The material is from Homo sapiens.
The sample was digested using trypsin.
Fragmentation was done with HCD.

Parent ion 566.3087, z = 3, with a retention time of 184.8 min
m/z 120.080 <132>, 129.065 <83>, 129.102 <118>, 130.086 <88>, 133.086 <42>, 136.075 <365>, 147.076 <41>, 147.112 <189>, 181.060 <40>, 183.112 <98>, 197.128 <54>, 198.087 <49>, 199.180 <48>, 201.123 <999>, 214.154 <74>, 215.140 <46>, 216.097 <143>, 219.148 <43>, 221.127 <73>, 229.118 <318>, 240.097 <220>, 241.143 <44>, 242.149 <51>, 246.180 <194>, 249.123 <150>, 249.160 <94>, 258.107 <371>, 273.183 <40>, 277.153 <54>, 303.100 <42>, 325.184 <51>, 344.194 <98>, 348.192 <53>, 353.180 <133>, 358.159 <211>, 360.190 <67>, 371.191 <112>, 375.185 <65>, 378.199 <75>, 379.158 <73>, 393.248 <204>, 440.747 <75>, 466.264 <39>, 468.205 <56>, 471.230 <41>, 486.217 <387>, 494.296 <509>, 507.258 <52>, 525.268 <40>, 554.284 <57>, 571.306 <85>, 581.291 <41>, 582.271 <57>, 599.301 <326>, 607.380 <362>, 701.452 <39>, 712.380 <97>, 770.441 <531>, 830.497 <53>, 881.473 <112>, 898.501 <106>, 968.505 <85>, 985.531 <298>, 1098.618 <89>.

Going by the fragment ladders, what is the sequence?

Converting the precursor at m/z 566.3087 (3+) to neutral mass gives 1695.904 Da.

y series, C-terminal end first, starting from the mass of water plus a proton (19.018):
y1 147.112: +128.094 = K
y2 246.180: +99.068 = V
y3 393.248: +147.068 = F
y4 494.296: +101.048 = T
y5 607.380: +113.084 = L/I
y6 770.441: +163.061 = Y
y7 898.501: +128.060 = Q
y8 985.531: +87.030 = S
y9 1098.618: +113.087 = L/I
From the last y ion to the intact peptide (MH+): 598.29 = a stretch of undetermined residues

b series (read from the N-terminus; start 1.007, a proton):
b2 229.118: +228.111 = a gap that may be D + L/I, or E + V, or M + P (this step gives no order)
b3 358.159: +129.041 = E
b4 486.217: +128.058 = Q
b5 599.301: +113.084 = L/I
b6 712.380: +113.079 = L/I

So far the sequence reads [228.111 Da]EQLLSQYLTFVK, with masses in place of the unread parts. I and L are not distinguished.

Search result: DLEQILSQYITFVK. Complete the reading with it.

- DL: calculated 228.111, observed 228.111
Its calculated mass is 1695.908 Da, and the precursor gives 1695.904.

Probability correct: 99%
Peak assignments: imm F (120.080), y1-H2O (129.102), y1-NH3 (130.086), imm Y (136.075), y1 (147.112), y3 2+ (197.128), int(SQ-H2O) (198.087), a2 (201.123), int(QI-CO) (214.154), int(IT) (215.140), int(SQ) (216.097), int(TF-CO) (221.127), b2 (229.118), int(EQ-H2O) (240.097), int(QI) (242.149), y2 (246.180), int(TF) (249.123), int(YI-CO) (249.160), int(EQ) (258.107), int(YI) (277.153), int(TFV) (348.192), int(LEQ-H2O) (353.180), b3 (358.159), int(YIT-H2O) (360.190), int(LEQ) (371.191), int(YIT) (378.199), int(SQY) (379.158), y3 (393.248), y7-H2O 2+ (440.747), b4-H2O (468.205), b4 (486.217), y4 (494.296), int(YITF) (525.268), a5 (571.306), b5-H2O (581.291), b5-NH3 (582.271), b5 (599.301), y5 (607.380), b6 (712.380), y6 (770.441), y7-NH3 (881.473), y7 (898.501), y8-NH3 (968.505), y8 (985.531), y9 (1098.618)